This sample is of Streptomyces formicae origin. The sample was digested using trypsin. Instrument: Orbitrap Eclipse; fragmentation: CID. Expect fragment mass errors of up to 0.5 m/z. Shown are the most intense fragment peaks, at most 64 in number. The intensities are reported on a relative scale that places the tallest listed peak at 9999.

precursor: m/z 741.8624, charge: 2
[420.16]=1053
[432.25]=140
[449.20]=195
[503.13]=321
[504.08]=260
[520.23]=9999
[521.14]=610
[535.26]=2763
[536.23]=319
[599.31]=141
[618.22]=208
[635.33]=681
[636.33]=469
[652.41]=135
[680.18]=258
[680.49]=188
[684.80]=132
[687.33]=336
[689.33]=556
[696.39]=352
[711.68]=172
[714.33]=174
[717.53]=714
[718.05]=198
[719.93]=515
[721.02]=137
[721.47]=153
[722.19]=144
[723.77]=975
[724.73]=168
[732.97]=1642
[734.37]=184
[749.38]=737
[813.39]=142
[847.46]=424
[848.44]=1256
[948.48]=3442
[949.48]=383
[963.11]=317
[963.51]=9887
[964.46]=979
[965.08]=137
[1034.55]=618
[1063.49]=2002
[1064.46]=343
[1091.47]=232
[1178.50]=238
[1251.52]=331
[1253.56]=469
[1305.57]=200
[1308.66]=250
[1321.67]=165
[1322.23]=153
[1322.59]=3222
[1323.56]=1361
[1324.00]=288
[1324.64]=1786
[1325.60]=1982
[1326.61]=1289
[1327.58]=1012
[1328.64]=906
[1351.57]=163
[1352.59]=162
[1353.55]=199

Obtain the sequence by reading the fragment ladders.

Taking the precursor at m/z 741.8624 with its charge of 2+, we get a neutral mass of 1481.710 Da.

y series from the C-terminal end, starting value H2O + H+ (19.018):
y? 449.20: +430.18 = an unread stretch
y? 520.23: +71.03 = A
y? 635.33: +115.10 = D
y? 847.46: +212.13 = a gap consistent with D + P, or L/I + V
y? 948.48: +101.02 = T
y? 1063.49: +115.01 = D
Remaining mass between the last y ion and MH+: 419.23 = D with the terminal +304.21

We read the b series from the N-terminus, starting from a proton (1.007):
b1 420.16: +419.15 = D with the terminal +304.21
b2 535.26: +115.10 = D
b3 636.33: +101.07 = T
b4 749.38: +113.05 = L/I
b5 848.44: +99.06 = V
b6 963.51: +115.07 = D
b7 1034.55: +71.04 = A
b8 1091.47: +56.92 = G
b9 1251.52: +160.05 = C(+57.02)
b10 1308.66: +57.14 = G
What remains between the final b ion and the whole peptide (MH+, less water)? 156.05 = R

Answer: the peptide is (tmtpro)-DDTLVDAGC(cam)GR, with calculated mass 1481.710 Da. Caveat: nothing in these steps tells L from I.

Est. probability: 0.99
Peak identities: y5 = 520.23, b6 = 963.51, y9 = 948.48, b2 = 535.26, y10 = 1063.49, precursor-H2O^2 = 732.97, b5 = 848.44, b1 = 420.16, b6 isotope = 964.46, b4 = 749.38, y6 = 635.33, b7 = 1034.55, y5 isotope = 521.14, b3 = 636.33, y8 = 847.46, y9 isotope = 949.48, y10 isotope = 1064.46, b9 = 1251.52, y5-NH3 = 503.13, b2 isotope = 536.23, b10 = 1308.66, b8 = 1091.47, y4 = 449.20